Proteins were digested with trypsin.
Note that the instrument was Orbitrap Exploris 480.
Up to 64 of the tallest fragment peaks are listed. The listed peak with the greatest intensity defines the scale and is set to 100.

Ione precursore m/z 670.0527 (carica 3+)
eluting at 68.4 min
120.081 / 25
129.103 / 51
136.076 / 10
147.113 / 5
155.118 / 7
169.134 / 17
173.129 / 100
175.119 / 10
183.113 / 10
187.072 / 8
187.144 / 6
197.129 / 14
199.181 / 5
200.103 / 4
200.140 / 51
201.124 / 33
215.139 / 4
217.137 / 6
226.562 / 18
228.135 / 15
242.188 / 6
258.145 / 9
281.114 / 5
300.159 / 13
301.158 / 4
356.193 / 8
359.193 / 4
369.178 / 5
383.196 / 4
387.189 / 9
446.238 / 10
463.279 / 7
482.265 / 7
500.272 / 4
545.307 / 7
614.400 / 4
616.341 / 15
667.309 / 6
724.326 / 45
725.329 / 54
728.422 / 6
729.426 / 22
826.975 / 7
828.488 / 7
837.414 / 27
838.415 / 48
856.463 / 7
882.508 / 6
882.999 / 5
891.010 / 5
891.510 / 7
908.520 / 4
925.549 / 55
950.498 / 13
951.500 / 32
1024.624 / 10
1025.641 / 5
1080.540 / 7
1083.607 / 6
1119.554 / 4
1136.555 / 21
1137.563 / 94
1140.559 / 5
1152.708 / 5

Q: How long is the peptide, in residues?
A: The peptide is 19 residues long.

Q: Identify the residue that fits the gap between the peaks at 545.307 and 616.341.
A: A difference of 71.034 is observed; it matches alanine (A), residue mass 71.037.

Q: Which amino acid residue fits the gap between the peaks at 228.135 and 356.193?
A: Subtraction gives 128.058, which matches the residue mass of glutamine (Q) (128.059).

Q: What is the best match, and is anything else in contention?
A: NLQAQGMLKVPVIAVNNAK
Estimated confidence: 0.99

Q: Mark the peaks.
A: 925.549 y9; 725.329 b7-H2O; 129.103 y1-H2O; 200.140 a2; 838.415 b8-H2O; 201.124 y2-NH3; 729.426 y7; 616.341 y6; 228.135 b2; 300.159 y6-NH3^2; 1024.624 y10; 446.238 y4; 356.193 b3; 828.488 y8; 545.307 y5; 826.975 y16^2; 463.279 y9^2; 891.510 y17^2 isotope; 882.508 y17-NH3^2; 1083.607 b10; 147.113 y1; 891.010 y17^2; 1152.708 y11; 908.520 y9-NH3
Probably co-isolated: TVGELIGSEFER/2 at m/z 668.84, with 175.119 y1; 258.145 b3; 387.189 b4; 500.272 b5; 667.309 y5; 724.326 y6; 837.414 y7; 950.498 y8; 1136.555 y10